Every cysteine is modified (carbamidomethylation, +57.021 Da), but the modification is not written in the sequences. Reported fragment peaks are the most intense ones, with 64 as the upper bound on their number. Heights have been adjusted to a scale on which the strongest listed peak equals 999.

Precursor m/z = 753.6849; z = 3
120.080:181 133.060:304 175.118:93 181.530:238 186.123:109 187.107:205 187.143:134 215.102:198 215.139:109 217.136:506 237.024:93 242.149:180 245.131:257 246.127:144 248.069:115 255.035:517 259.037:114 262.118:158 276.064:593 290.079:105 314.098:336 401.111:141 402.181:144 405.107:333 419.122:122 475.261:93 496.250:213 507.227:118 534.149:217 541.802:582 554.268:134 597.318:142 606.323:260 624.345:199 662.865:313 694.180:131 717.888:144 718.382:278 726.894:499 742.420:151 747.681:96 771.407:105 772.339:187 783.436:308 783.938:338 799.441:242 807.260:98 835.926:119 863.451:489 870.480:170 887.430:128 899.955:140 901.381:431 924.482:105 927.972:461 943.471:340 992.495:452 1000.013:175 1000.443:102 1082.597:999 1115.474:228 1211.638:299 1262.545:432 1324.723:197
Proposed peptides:
1) DCEECIQLEPTFIKGYTR (prob. 99%)
Molecular formula: C97H151N25O33S2
Calculated monoisotopic mass: 2258.0348 Da
Error: -0.8 ppm
Explained intensity: 57%
Bond coverage: 11 of 17
From protein: Stress-induced-phosphoprotein 1 (STIP1, P31948)
Protein positions: 416-433
Protein's organism: Homo sapiens
Labelled peaks: 120.080 immonium F | 175.118 y1 | 186.123 internal KG | 242.149 internal IQ | 248.069 a2 | 276.064 b2 | 290.079 internal CE | 401.111 internal CEE-H2O | 402.181 internal CIQ | 405.107 b3 | 419.122 internal CEE | 496.250 y4 | 534.149 b4 | 541.802 y9++ | 597.318 y10-H2O++ | 606.323 y10++ | 624.345 y5 | 662.865 y11++ | 694.180 b5 | 717.888 y12-H2O++ | 718.382 y12-NH3++ | 726.894 y12++ | 747.681 parent-H2O+++ | 783.436 y13++ | 783.938 y13++ M+1 | 807.260 b6 | 863.451 y14++ | 927.972 y15++ | 992.495 y16++ | 1082.597 y9 | 1211.638 y10 | 1324.723 y11

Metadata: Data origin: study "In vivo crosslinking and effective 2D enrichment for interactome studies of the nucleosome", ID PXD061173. The analysed material came from Homo sapiens. The study improves an in vivo crosslinking mass spectrometry workflow using the azide-tagged crosslinker DSBSO, combining affinity enrichment on DBCO magnetic beads with size exclusion chromatography to map protein-protein interactions. Whole K562 cells or their nuclear extracts were crosslinked in replicates, and several SEC fractions per sample were analysed by LC-MS. Sample conditions: strain: K562; material: whole cells; treatment: in vivo crosslinking with DSBSO; dose: 2 mM DSBSO; extract: DBCO bead affinity enrichment of crosslinked peptides, size exclusion fractionation; fraction: SEC fraction 10. The protein sample was treated with trypsin for digestion. Mass spectrometer Orbitrap Eclipse, fragmentation HCD.